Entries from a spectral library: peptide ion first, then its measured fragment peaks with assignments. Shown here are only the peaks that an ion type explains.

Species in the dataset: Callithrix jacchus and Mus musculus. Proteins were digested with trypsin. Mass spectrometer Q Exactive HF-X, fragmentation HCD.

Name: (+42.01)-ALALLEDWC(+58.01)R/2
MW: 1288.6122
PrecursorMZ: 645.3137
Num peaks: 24
102.055 2 imm(E)
114.055 2 b1
157.133 10 int LA-CO
158.092 2 y1-NH3
159.092 3 imm(W)
175.118 15 y1
185.128 9 int LA
199.143 4 a2
199.179 4 int LL-CO
227.138 100 b2
227.176 3 int LL
270.181 4 a3
298.175 98 b3
319.106 4 y2-NH3
336.133 7 y2
358.159 2 int LED
411.259 19 b4
522.211 32 y3
637.235 18 y4
748.265 4 y5-H2O
766.279 35 y5
879.362 50 y6
992.449 26 y7
1063.479 11 y8
Certainty: very strong, 99%